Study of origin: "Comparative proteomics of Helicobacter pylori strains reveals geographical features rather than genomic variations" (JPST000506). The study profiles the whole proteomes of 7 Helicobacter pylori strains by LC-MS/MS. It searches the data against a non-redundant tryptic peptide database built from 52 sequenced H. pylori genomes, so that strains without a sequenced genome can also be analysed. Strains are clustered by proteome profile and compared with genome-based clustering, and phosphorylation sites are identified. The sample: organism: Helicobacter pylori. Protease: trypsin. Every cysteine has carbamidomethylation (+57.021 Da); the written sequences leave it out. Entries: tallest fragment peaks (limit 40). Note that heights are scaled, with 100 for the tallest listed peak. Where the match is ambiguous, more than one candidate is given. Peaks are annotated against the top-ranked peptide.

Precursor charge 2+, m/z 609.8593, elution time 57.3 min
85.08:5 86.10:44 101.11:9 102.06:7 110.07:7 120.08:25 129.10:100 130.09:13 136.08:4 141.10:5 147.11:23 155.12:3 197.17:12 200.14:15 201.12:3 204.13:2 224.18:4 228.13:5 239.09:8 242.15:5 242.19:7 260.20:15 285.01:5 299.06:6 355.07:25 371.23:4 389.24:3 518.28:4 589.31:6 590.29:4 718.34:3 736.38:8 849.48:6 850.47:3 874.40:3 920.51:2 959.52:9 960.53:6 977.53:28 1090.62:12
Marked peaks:
* 86.10 = imm. L/I
* 101.11 = a1
* 102.06 = imm. E
* 120.08 = imm. F
* 129.10 = y1-H2O
* 130.09 = y1-NH3
* 147.11 = y1
* 224.18 = b2-H2O
* 242.15 = internal LGA
* 242.19 = b2
* 260.20 = y2
* 371.23 = y3-H2O
* 389.24 = y3
* 518.28 = y4
* 589.31 = y5
* 736.38 = y6
* 849.48 = y7
* 920.51 = y8
* 959.52 = b9
* 977.53 = y9
* 1090.62 = y10
Sequence: KLGALFAEELK, probability 99%
Modified residues: none
Monoisotopic mass: 1217.7020 Da
Cleavages seen: 10 of 10
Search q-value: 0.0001
Protein's organism: Helicobacter pylori
Residues whose order the peaks leave open: none